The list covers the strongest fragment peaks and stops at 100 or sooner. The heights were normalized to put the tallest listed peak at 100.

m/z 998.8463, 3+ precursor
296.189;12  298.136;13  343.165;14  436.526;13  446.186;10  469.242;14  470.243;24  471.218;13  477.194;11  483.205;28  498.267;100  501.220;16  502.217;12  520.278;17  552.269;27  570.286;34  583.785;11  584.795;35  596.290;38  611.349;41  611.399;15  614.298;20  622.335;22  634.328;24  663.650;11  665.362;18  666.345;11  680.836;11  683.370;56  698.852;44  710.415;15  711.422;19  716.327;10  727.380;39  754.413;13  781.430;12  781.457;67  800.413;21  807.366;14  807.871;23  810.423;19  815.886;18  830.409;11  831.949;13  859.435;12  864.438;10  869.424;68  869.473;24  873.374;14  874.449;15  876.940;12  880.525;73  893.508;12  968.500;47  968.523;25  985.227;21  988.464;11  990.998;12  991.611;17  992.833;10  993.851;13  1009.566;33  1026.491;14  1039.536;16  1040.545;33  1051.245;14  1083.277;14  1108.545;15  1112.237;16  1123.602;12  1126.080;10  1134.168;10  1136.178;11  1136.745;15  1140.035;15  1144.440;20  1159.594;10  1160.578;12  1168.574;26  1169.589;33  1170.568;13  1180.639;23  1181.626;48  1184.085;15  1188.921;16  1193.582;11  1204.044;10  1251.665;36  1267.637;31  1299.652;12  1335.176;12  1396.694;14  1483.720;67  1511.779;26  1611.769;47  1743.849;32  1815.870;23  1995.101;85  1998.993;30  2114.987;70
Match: TGPAAATLGEVAEVESM[+15.9949]IAGNEVAVIGFFK (99%)
PTMs: oxidation on M17 | Chemical formula: C133H212N32O44S | Precursor error: +3.8 ppm | Share of listed intensity explained: 41% | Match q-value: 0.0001 | From protein: Protein disulfide-isomerase (P4HB, A0A674DRI7) | Protein positions: 162-191 | Neutral mass: 2993.517 Da | Order not shown by the fragments: T1-A6, G9-E10, M17-I18, G27-K30
Labelled peaks:
| m/z | ion |
|---|---|
| 469.242 | b6 |
| 498.267 | y4 |
| 552.269 | b7-H2O |
| 570.286 | b7 |
| 611.349 | y5 |
| 665.362 | b8-H2O |
| 683.370 | b8 |
| 710.415 | y6 |
| 781.457 | y7 |
| 864.438 | y16²⁺ |
| 869.424 | b10 |
| 880.525 | y8 |
| 968.500 | b11 |
| 992.833 | prec-H2O³⁺ |
| 1009.566 | y9 |
| 1039.536 | b12 |
| 1123.602 | y10 |
| 1168.574 | b13 |
| 1180.639 | y11 |
| 1251.665 | y12 |
| 1267.637 | b14 |
| 1396.694 | b15 |
| 1483.720 | b16 |
| 1511.779 | y14 |
| 1743.849 | b18 |
| 2114.987 | b22 |

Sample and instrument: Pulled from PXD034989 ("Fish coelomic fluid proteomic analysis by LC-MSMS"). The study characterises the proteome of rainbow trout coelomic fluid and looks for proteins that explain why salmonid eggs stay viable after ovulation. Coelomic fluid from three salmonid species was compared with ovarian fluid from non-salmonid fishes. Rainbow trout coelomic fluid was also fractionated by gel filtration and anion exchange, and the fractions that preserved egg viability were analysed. Digestion protease: trypsin. MS used: timsTOF Pro.